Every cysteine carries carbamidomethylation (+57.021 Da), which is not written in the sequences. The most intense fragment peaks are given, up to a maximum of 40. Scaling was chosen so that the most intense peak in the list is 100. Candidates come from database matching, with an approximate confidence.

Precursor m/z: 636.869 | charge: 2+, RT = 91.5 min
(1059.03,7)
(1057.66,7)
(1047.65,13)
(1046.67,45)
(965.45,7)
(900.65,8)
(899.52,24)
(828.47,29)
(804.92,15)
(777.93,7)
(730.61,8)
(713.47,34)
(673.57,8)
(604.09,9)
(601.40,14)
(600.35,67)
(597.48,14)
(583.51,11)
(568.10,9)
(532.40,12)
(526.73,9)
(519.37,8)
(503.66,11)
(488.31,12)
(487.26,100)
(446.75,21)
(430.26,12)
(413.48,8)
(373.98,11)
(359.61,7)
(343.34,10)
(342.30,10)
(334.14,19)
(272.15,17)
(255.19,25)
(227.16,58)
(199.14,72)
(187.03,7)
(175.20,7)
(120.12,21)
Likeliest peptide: LLFADLLGSAPR
Confidence in the match: confident
Modified residues: none
Formula: C59H97N15O16
Monoisotopic mass: 1271.7238 Da
Share of listed intensity explained: 72%
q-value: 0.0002
Protein: Bifunctional glutamine synthetase adenylyltransferase/adenylyl-removing enzyme (glnE, A0A2N9AZL1)
Residues: 580-591
Protein's organism: Methylorubrum extorquens
Precursor neutral mass: 1271.723 Da
What each peak is:
m/z 120.12: immonium F
m/z 175.20: y1
m/z 199.14: a2
m/z 227.16: b2
m/z 255.19: y2-17
m/z 272.15: y2
m/z 430.26: y4
m/z 487.26: y5
m/z 488.31: y5 M+1
m/z 532.40: a5
m/z 600.35: y6
m/z 601.40: y6 M+1
m/z 713.47: y7
m/z 828.47: y8
m/z 899.52: y9
m/z 900.65: y9 M+1
m/z 1046.67: y10
m/z 1047.65: y10 M+1

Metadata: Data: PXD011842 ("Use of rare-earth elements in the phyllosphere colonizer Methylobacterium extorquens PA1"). The analysed material came from Methylorubrum extorquens PA1. Sample details: strain: PA1; material: bacterial cells. The sample was digested using trypsin. Run on Orbitrap Fusion, fragmented with HCD. Expect fragment mass errors of up to 0.5 m/z.